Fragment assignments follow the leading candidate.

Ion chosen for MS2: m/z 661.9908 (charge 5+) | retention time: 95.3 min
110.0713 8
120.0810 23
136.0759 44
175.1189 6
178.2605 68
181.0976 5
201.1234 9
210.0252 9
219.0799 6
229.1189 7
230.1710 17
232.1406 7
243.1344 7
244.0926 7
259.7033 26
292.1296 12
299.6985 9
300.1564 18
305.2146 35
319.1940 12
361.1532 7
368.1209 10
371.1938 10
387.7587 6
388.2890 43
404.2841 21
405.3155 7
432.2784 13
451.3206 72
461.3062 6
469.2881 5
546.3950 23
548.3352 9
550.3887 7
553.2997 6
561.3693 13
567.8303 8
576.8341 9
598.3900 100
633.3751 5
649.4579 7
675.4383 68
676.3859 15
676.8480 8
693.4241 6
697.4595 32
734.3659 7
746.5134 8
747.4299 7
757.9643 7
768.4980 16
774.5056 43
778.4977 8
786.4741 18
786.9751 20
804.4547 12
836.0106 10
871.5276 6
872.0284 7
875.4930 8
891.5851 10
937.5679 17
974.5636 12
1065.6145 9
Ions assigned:
- y1 +K[+304.2071], 451.3206
- y2 +F, 598.3900
- y2++, 299.6985
- y3 +V, 697.4595
- y4 +A, 768.4980
- y8++, 757.9643
- y9++ +G, 786.4741
- y10++ +V, 836.0106
- y11++ +A, 871.5276
- b2 +K[+304.2071]L, 546.3950
- b3 +E, 675.4383
- b4 +V, 774.5056
- b4++, 387.7587
- b5 +Y, 937.5679
- b5++, 469.2881
- b7++ +QS, 576.8341
- b8++ +I, 633.3751
- b7-H2O++, 567.8303
- a1, 405.3155
- a4, 746.5134
- internal SI, 201.1234
- internal EV, 229.1189
- internal LE, 243.1344
- internal DQ, 244.0926
- internal YQ, 292.1296
- internal IAD, 300.1564
- internal ADLA, 371.1938
- internal K[+304.2071]D, 548.3352
- internal GAK[+304.2071], 561.3693
- internal AK[+304.2071]DQ, 747.4299
- Imm-F, 120.0810
- Imm-Y, 136.0759
- tag ion, 305.2146
- y9++ isotope, 786.9751
- y11++ isotope, 872.0284
Match: K[+304.2071]LEVYQSIADLAVGAK[+304.2071]DQAVFK[+304.2071]
Confidence: probable, 95%
Other possibilities: -
Elemental formula: C133[13C]21H252N30[15N]6O42; Monoisotopic mass: 3304.9216 Da; Precursor mass error: -1.2 ppm; Backbone bonds with an ion: 14 of 21; Source protein: Myosin-binding protein C, cardiac-type (Mybpc3, O70468); Protein positions: 540-561; Neutral mass: 3304.918 Da; Residues the ladder does not order: K1-L2, Q6-S7, A9-L11, A15-Q18

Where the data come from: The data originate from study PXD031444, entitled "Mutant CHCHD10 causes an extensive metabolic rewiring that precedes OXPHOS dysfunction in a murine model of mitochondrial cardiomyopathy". Organism: Mus musculus. Experimental condition: material: heart. The proteins had been digested by trypsin. Mass spectrometer: Orbitrap Fusion Lumos. Fragmentation method: HCD.